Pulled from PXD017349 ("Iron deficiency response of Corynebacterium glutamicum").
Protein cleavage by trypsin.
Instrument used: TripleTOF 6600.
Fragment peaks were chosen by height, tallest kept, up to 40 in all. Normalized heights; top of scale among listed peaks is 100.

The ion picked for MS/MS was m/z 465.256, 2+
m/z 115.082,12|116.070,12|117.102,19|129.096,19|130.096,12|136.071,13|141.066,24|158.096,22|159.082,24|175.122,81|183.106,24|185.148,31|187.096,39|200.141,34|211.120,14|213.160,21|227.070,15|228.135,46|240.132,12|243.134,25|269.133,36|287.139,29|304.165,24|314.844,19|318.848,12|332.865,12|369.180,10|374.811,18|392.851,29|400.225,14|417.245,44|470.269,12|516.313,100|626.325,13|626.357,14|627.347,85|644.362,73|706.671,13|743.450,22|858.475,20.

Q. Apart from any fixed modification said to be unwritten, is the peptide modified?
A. No.

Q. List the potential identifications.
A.
1. ADVQVLER 99%

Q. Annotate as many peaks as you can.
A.
y(1)	175.122
y(2)	304.165
y(3)	417.245
y(4)	516.313
y(5)	644.362
y(6)	743.450
y(7)	858.475
b(6)	626.357
y(1)-NH3	158.096
y(2)-NH3	287.139
y(3)-NH3	400.225
y(5)-NH3	627.347
internal VQ-CO	200.141
internal VL	213.160
internal VQ	228.135
internal QVLE	470.269